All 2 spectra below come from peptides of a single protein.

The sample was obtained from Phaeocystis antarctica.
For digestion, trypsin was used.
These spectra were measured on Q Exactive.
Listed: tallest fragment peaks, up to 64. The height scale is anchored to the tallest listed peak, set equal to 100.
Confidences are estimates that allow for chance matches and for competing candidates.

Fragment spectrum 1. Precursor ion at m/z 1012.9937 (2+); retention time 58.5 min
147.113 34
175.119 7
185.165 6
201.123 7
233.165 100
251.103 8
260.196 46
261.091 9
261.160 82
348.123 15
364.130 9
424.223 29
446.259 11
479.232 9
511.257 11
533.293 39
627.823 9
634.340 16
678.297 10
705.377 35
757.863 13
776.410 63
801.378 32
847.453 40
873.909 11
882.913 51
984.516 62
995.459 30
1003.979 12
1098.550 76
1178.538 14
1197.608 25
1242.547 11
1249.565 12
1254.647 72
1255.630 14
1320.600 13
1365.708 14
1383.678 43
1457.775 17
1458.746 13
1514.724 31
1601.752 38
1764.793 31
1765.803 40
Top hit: FLYSMEGVNHAAATSGEIK
Estimated confidence: 0.99
Other possibilities: none in contention
Matched peaks:
147.113 34 y(1)
175.119 7 ?
185.165 6 ?
201.123 7 ?
233.165 100 a(2)
251.103 8 int(YS)
260.196 46 y(2)
261.091 9 int(ME)
261.160 82 b(2)
348.123 15 int(SME)
364.130 9 ?
424.223 29 b(3)
446.259 11 y(4)
479.232 9 ?
511.257 11 b(4)
533.293 39 y(5)
627.823 9 y(13)^2
634.340 16 y(6)
678.297 10 ?
705.377 35 y(7)
757.863 13 y(15)^2
776.410 63 y(8)
801.378 32 y(16)^2
847.453 40 y(9)
873.909 11 y(17)-18^2
882.913 51 y(17)^2
984.516 62 y(10)
995.459 30 ?
1003.979 12 precursor-18^2
1098.550 76 y(11)
1178.538 14 b(10)
1197.608 25 y(12)
1242.547 11 ?
1249.565 12 b(11)
1254.647 72 y(13)
1255.630 14 ?
1320.600 13 b(12)
1365.708 14 ?
1383.678 43 y(14)
1457.775 17 ?
1458.746 13 ?
1514.724 31 y(15)
1601.752 38 y(16)
1764.793 31 y(17)
1765.803 40 b(17)

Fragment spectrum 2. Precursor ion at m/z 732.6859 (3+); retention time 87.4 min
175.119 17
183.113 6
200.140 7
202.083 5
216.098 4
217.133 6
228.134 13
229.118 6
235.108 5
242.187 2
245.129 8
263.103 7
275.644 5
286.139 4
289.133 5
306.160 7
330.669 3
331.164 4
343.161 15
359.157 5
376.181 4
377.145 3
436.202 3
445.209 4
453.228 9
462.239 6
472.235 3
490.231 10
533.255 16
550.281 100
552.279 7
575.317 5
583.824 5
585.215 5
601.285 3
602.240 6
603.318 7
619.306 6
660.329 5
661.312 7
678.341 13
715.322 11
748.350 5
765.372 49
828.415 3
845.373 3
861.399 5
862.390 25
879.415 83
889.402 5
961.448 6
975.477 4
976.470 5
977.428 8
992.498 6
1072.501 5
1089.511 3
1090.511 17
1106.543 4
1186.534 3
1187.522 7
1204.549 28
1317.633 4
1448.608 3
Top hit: GGLDFLKDDENINSQPFMR
Estimated confidence: 0.99
Other possibilities: none in contention
Matched peaks:
175.119 17 y(1)
183.113 6 ?
200.140 7 a(3)
202.083 5 int(NS)
216.098 4 int(SQ)
217.133 6 int(PF-28)
228.134 13 b(3)
229.118 6 int(LD)
235.108 5 int(DF-28)
242.187 2 int(LK)
245.129 8 int(PF)
263.103 7 int(DF)
275.644 5 y(4)^2
286.139 4 int(GLD)
289.133 5 y(2)-17
306.160 7 y(2)
330.669 3 ?
331.164 4 y(5)-17^2
343.161 15 b(4)
359.157 5 int(KDD)
376.181 4 ?
377.145 3 ?
436.202 3 y(3)-17
445.209 4 ?
453.228 9 y(3)
462.239 6 a(5)
472.235 3 b(9)-18^2
490.231 10 b(5)
533.255 16 y(4)-17
550.281 100 y(4)
552.279 7 ?
575.317 5 a(6)
583.824 5 ?
585.215 5 ?
601.285 3 ?
602.240 6 ?
603.318 7 b(6)
619.306 6 ?
660.329 5 ?
661.312 7 y(5)-17
678.341 13 y(5)
715.322 11 ?
748.350 5 y(6)-17
765.372 49 y(6)
828.415 3 ?
845.373 3 ?
861.399 5 y(7)-18
862.390 25 y(7)-17
879.415 83 y(7)
889.402 5 ?
961.448 6 ?
975.477 4 y(8)-17
976.470 5 ?
977.428 8 ?
992.498 6 y(8)
1072.501 5 b(10)-18
1089.511 3 y(9)-17
1090.511 17 b(10)
1106.543 4 y(9)
1186.534 3 b(11)-18
1187.522 7 b(11)-17
1204.549 28 b(11)
1317.633 4 b(12)
1448.608 3 y(12)-17

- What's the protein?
  Ribulose bisphosphate carboxylase large chain (rbcL, G9FID8).

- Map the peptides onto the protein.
  GGLDFLKDDENINSQPFMR (199-217), FLYSMEGVNHAAATSGEIK (222-240).

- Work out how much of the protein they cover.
  Together they cover 38 out of 488 residues (8%).